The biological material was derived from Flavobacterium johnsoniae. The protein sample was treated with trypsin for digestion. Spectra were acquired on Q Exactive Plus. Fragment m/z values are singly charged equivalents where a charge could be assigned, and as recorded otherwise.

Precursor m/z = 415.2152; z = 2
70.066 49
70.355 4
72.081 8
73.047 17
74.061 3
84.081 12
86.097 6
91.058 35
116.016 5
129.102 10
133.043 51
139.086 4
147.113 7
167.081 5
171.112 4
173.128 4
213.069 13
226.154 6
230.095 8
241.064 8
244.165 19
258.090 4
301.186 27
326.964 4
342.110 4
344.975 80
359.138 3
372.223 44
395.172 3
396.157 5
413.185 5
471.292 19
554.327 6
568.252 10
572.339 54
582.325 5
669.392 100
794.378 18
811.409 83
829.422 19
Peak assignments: 70.07 = imm. P, 72.08 = imm. V, 74.06 = imm. T, 84.08 = imm. K-NH3, 129.10 = y1-H2O, 133.04 = a1, 147.11 = y1, 171.11 = VA internal, 226.15 = y2-H2O, 230.10 = a2, 244.17 = y2, 258.09 = b2, 301.19 = y3, 359.14 = b3, 372.22 = y4, 471.29 = y5, 554.33 = y6-H2O, 568.25 = b6-H2O, 572.34 = y6, 669.39 = y7, 829.42 = precursor
Call: C[Carbamidomethyl]PTVAGPK [0.99]
PTMs: carbamidomethylation on C1 | Elemental formula: C35H60N10O11S | Calculated monoisotopic mass: 828.4164 Da | Intensity explained: 60% | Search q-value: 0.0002 | Observed mass: 828.416 Da | Order not shown by the fragments: none